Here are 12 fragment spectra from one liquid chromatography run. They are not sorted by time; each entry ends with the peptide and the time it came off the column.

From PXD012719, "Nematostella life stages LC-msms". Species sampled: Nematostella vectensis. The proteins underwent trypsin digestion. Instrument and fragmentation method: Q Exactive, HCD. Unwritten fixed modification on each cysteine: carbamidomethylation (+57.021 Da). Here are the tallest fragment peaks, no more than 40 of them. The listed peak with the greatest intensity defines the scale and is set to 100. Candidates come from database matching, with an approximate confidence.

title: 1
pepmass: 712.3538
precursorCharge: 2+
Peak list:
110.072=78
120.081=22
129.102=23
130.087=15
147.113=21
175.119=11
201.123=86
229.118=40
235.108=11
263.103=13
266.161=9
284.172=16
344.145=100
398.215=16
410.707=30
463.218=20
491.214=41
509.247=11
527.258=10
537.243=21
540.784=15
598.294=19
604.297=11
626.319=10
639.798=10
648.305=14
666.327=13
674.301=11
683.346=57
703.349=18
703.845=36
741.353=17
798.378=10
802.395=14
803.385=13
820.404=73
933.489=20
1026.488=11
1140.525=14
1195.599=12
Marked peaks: 110.072 (H immonium), 120.081 (F immonium), 129.102 (y1-H2O), 130.087 (y1-NH3), 147.113 (y1), 201.123 (a2), 229.118 (b2), 235.108 (internal DF-CO), 263.103 (internal DF), 266.161 (y2-H2O), 284.172 (y2), 344.145 (b3), 398.215 (y3), 410.707 (y7^2), 463.218 (a4), 491.214 (b4), 509.247 (y4-H2O), 527.258 (y4), 540.784 (y9^2), 598.294 (y10^2), 604.297 (b5), 626.319 (y5), 683.346 (y6), 703.349 (prec-H2O^2), 703.845 (prec-NH3^2), 741.353 (b6), 798.378 (b7), 802.395 (y7-H2O), 803.385 (y7-NH3), 820.404 (y7), 933.489 (y8), 1026.488 (b9), 1140.525 (b10)
Best candidate: DIDFLHGVENHK, 99%
Recorded at 71.9 min

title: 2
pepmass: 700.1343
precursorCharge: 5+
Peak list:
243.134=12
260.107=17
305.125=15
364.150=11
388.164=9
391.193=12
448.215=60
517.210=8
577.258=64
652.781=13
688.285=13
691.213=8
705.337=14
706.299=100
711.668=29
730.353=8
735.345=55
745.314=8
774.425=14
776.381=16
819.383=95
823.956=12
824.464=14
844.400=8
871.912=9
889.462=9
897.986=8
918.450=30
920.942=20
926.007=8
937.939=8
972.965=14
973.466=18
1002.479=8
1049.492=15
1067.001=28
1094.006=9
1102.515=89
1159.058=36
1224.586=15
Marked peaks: 243.134 (internal EL), 260.107 (b2), 364.150 (internal YEA), 388.164 (b3), 391.193 (y3), 448.215 (y4), 517.210 (b4), 577.258 (y5), 688.285 (y6-H2O), 706.299 (y6), 711.668 (b17^3), 735.345 (b18^3), 745.314 (b6), 819.383 (y7), 918.450 (y8), 920.942 (b15^2), 1002.479 (b16^2), 1049.492 (y9), 1067.001 (b17^2), 1094.006 (b18-NH3^2), 1102.515 (b18^2), 1159.058 (b19^2), 1224.586 (b20^2)
Best candidate: CVQELDVPHFHHELVYEAIMMVLEEGSER, 99%
Recorded at 137.3 min

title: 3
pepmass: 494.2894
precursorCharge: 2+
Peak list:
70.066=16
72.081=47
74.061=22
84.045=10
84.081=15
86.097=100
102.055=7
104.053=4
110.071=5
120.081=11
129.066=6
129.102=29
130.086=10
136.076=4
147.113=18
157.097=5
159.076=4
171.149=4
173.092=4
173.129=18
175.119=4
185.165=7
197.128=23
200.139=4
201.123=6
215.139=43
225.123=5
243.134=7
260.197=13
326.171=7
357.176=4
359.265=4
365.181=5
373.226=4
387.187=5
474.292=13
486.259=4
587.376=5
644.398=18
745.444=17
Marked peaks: 72.081 (V immonium), 74.061 (T immonium), 84.045 (E-H2O immonium), 84.081 (K-NH3 immonium), 86.097 (L/I immonium), 102.055 (a1), 129.102 (y1-H2O), 130.086 (y1-NH3), 147.113 (y1), 159.076 (internal TG), 215.139 (a2), 225.123 (b2-H2O), 243.134 (b2), 260.197 (y2), 326.171 (b3-H2O), 359.265 (y3), 373.226 (y7^2), 387.187 (internal TGID), 474.292 (y4), 587.376 (y5), 644.398 (y6), 745.444 (y7)
Best candidate: EITGIDVLK, 99%
Recorded at 81.3 min

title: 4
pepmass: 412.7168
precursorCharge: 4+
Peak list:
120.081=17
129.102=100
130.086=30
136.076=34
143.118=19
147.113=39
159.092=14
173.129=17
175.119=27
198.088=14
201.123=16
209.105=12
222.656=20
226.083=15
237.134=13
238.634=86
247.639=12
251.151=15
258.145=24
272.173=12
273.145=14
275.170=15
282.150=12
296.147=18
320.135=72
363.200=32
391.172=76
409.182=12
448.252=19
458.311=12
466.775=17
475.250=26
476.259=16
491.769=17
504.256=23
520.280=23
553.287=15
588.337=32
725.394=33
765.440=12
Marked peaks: 129.102 (y1-H2O), 130.086 (y1-NH3), 147.113 (y1), 173.129 (internal LS-CO), 201.123 (internal LS), 209.105 (internal AH), 237.134 (internal VH), 251.151 (internal HL), 258.145 (y2-NH3), 275.170 (y2), 296.147 (b6-H2O^2), 320.135 (b3-H2O), 363.200 (y6^2), 391.172 (b4-H2O), 409.182 (b4), 448.252 (y8^2), 475.250 (y4), 491.769 (y9^2), 504.256 (b5-H2O), 520.280 (y10^2), 588.337 (y5), 725.394 (y6)
Best candidate: EAHALSGSAVHLAEQK, 99%
Recorded at 49.9 min

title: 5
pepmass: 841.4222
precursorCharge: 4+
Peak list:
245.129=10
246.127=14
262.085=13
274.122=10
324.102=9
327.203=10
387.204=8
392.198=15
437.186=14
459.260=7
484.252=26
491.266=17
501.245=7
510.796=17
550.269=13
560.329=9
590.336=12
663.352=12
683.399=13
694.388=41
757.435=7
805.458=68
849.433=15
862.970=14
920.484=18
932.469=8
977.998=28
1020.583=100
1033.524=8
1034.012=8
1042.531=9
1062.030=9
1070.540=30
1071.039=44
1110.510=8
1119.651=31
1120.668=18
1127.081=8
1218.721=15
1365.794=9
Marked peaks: 245.129 (internal PF), 246.127 (internal CL-CO), 262.085 (internal TC), 274.122 (internal CL), 324.102 (internal YC), 327.203 (internal PTK), 392.198 (internal PFF), 437.186 (internal LYC), 484.252 (y4), 491.266 (internal PFFV), 510.796 (y9^2), 550.269 (b4), 560.329 (y10^2), 590.336 (internal PFFVV), 663.352 (b5), 683.399 (y12^2), 694.388 (y6), 805.458 (y14^2), 849.433 (b6), 862.970 (y15^2), 920.484 (y16^2), 932.469 (b7-H2O), 977.998 (y17^2), 1020.583 (y9), 1033.524 (y18-NH3^2), 1062.030 (y19-NH3^2), 1070.540 (y19^2), 1071.039 (y19^2 13C), 1110.510 (b8), 1119.651 (y10), 1127.081 (y20^2), 1218.721 (y11), 1365.794 (y12)
Best candidate: LLYCLWTCLGQDDDPFFVVPTKPLPPDR, 99%
Recorded at 140.4 min

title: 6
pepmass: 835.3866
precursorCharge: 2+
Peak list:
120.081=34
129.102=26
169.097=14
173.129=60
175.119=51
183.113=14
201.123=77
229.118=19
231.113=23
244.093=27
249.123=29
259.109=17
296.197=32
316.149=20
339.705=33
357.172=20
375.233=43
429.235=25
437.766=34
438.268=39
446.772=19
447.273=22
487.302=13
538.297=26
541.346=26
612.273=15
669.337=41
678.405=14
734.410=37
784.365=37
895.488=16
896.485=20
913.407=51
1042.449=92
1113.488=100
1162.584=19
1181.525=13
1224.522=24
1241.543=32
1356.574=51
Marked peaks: 173.129 (a2), 175.119 (y1), 183.113 (b2-H2O), 201.123 (b2), 229.118 (internal LD), 244.093 (internal DQ), 296.197 (b3-H2O), 316.149 (internal SLD), 375.233 (y3), 429.235 (b4), 538.297 (y4), 612.273 (y10-H2O^2), 669.337 (y5), 784.365 (y6), 913.407 (y7), 1042.449 (y8), 1113.488 (y9), 1224.522 (y10-NH3), 1241.543 (y10), 1356.574 (y11)
Best candidate: LSLDQAEEDMYSLR, 99%
Recorded at 108.9 min

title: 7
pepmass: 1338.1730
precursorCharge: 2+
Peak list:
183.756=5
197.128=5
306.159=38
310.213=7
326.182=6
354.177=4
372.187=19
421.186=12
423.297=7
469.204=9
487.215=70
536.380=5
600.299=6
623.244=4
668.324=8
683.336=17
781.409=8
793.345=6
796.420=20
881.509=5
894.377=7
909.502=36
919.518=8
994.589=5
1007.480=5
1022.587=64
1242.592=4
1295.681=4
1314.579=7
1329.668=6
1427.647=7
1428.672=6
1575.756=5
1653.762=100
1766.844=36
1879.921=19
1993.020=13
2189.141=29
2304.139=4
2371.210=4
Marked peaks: 197.128 (internal PV), 306.159 (y2), 310.213 (internal PVL), 354.177 (b4-H2O), 372.187 (b4), 421.186 (y3), 423.297 (internal PVLL), 469.204 (b5-H2O), 487.215 (b5), 536.380 (internal PVLLL), 623.244 (y5), 683.336 (b7), 793.345 (y7), 796.420 (b8), 881.509 (a9), 909.502 (b9), 994.589 (a10), 1007.480 (y9), 1022.587 (b10), 1314.579 (y11), 1329.668 (prec-NH3^2), 1653.762 (y14), 1766.844 (y15), 1879.921 (y16), 1993.020 (y17), 2189.141 (y19), 2304.139 (y20)
Best candidate: KGADDPVLLLPELCFLTGLSDDMR, 99%
Recorded at 153.8 min

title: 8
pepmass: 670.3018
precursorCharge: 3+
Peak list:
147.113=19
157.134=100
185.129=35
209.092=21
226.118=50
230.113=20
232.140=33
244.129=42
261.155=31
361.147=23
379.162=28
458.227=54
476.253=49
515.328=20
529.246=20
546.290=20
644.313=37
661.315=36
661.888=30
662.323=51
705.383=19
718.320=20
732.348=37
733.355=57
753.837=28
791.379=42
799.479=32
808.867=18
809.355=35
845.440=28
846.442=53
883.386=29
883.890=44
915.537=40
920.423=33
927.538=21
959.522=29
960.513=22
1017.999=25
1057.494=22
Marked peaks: 226.118 (b2-H2O), 230.113 (internal AAS), 232.140 (y2), 244.129 (b2), 379.162 (internal ASGY), 529.246 (y8^2), 644.313 (y5), 718.320 (y12^2), 753.837 (y13^2), 791.379 (y6), 808.867 (y14-H2O^2), 809.355 (y14-NH3^2), 883.386 (y15^2), 883.890 (y15^2 13C), 920.423 (y7), 1057.494 (y8)
Best candidate: DKMQAASGYHEFWPEGR, 99%
Recorded at 71.1 min

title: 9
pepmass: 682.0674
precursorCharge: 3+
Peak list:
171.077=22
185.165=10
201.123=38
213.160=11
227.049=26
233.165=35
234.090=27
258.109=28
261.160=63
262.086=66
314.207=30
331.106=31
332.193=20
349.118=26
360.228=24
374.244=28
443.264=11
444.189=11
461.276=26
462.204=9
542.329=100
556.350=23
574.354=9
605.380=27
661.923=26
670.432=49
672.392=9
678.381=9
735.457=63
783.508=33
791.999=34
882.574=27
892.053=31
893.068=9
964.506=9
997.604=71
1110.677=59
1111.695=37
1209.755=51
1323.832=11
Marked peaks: 185.165 (internal IV-CO), 201.123 (internal SL), 213.160 (internal IV), 233.165 (internal IF-CO), 234.090 (a2), 261.160 (internal IF), 262.086 (b2), 314.207 (internal SLI), 331.106 (b3-H2O), 332.193 (y3), 349.118 (b3), 360.228 (internal FIV), 374.244 (internal LIF), 444.189 (b4-H2O), 461.276 (internal SLIF), 462.204 (b4), 542.329 (y5), 605.380 (y11^2), 661.923 (y12^2), 735.457 (y13^2), 783.508 (y7), 791.999 (y14^2), 882.574 (y8), 892.053 (y16^2), 997.604 (y9), 1110.677 (y10), 1209.755 (y11)
Best candidate: TCSLIFIVLDVLKPLGQK, 99%
Recorded at 157.3 min

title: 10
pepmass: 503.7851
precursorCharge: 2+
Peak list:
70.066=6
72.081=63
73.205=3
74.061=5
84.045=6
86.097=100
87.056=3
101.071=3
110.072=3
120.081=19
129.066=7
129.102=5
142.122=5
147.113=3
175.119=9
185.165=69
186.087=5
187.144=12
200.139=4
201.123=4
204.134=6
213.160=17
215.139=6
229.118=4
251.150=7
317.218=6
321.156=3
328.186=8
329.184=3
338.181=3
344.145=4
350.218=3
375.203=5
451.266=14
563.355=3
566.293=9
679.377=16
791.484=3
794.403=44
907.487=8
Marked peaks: 72.081 (V immonium), 86.097 (L/I immonium), 175.119 (y1), 185.165 (a2), 201.123 (internal LD-CO), 213.160 (b2), 229.118 (internal LD), 321.156 (y2-NH3), 328.186 (b3), 338.181 (y2), 344.145 (internal DLD), 451.266 (y3), 566.293 (y4), 679.377 (y5), 794.403 (y6), 907.487 (y7)
Best candidate: VLDLDLYR, 90%
Recorded at 90.9 min

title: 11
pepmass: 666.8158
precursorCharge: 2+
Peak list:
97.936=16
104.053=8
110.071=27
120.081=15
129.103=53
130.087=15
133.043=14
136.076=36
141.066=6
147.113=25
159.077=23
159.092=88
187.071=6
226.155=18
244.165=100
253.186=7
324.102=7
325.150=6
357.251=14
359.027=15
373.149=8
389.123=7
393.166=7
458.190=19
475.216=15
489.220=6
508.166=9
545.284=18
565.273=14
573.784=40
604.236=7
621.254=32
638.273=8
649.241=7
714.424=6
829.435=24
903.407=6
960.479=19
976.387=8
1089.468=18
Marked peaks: 104.053 (M immonium), 129.103 (y1-H2O), 130.087 (y1-NH3), 147.113 (y1), 159.077 (a2), 159.092 (W immonium), 187.071 (b2), 226.155 (y2-H2O), 244.165 (y2), 357.251 (y3), 373.149 (b3), 565.273 (y9-NH3^2), 573.784 (y9^2), 714.424 (y6), 829.435 (y7), 960.479 (y8), 976.387 (b8), 1089.468 (b9)
Best candidate: GEWMDKNDLPK, 99%
Recorded at 58.5 min

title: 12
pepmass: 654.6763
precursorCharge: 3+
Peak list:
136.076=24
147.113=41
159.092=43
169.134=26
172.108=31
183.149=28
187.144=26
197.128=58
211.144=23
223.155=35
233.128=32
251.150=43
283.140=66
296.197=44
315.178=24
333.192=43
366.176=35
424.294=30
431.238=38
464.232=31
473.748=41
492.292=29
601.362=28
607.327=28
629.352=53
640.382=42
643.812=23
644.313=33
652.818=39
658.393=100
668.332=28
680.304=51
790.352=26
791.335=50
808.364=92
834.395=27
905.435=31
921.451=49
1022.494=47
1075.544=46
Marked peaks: 147.113 (y1), 159.092 (W immonium), 169.134 (internal PV-CO), 197.128 (internal PV), 283.140 (internal PGQ), 296.197 (internal PVV), 315.178 (y2-H2O), 333.192 (y2), 424.294 (internal KPVV), 464.232 (y3), 640.382 (b6-H2O), 643.812 (y11-H2O^2), 644.313 (y11-H2O^2 13C), 652.818 (y11^2), 658.393 (b6), 680.304 (y5), 790.352 (y6-H2O), 791.335 (y6-NH3), 808.364 (y6), 921.451 (y7), 1022.494 (y8)
Best candidate: FSKPVVPGQTIQTDMWK, 99%
Probable second peptide in the scan: HIQLHPYGLATVEGWDK [z=3] - 251.150 (b2), 492.292 (b4), 629.352 (b5), 834.395 (y7), 905.435 (y8), 1075.544 (y10)
Recorded at 83.0 min